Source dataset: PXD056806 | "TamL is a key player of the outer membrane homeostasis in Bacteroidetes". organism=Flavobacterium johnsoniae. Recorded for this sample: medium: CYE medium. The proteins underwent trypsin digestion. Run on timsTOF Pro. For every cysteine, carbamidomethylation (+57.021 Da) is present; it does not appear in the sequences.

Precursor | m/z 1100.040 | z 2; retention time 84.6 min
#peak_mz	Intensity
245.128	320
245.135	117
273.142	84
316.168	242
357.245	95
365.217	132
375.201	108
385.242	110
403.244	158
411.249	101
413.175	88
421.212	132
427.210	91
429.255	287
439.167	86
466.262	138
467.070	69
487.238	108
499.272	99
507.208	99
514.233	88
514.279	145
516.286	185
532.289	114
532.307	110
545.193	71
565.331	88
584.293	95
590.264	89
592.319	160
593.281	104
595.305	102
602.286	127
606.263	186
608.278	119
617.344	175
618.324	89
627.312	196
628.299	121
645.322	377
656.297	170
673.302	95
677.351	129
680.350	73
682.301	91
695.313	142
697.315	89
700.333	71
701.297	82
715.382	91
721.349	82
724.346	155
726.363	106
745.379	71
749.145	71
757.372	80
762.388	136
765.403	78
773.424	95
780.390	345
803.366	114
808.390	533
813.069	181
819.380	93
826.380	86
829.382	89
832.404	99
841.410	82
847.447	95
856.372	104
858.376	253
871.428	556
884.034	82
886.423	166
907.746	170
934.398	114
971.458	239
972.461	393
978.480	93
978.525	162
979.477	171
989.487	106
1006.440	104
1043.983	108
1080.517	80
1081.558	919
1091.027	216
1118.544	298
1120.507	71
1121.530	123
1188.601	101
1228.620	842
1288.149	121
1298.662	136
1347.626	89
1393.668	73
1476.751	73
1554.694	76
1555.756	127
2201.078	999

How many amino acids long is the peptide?
Length: 18 residues.

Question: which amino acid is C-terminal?
K, that is, lysine.

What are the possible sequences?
{"LMALSEYYFPIFEETFAK": 0.99}

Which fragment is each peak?
245.135 b(2), 316.168 b(3), 365.217 y(3), 411.249 b(4)-H2O, 429.255 b(4), 466.262 y(4), 507.208 int. FEET, 516.286 b(5), 595.305 y(5), 627.312 b(6)-H2O, 645.322 b(6), 724.346 y(6), 780.390 a(7), 808.390 b(7), 871.428 y(7), 971.458 b(8), 1081.558 y(9), 1091.027 precursor-H2O^2, 1118.544 b(9), 1228.620 y(10)

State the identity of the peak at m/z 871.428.
m/z 871.428, ion y(7), the last 7 residues (FEETFAK), charge 1+.

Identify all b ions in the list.
b2, b3, b4, b5, b6, b7, b8 and b9.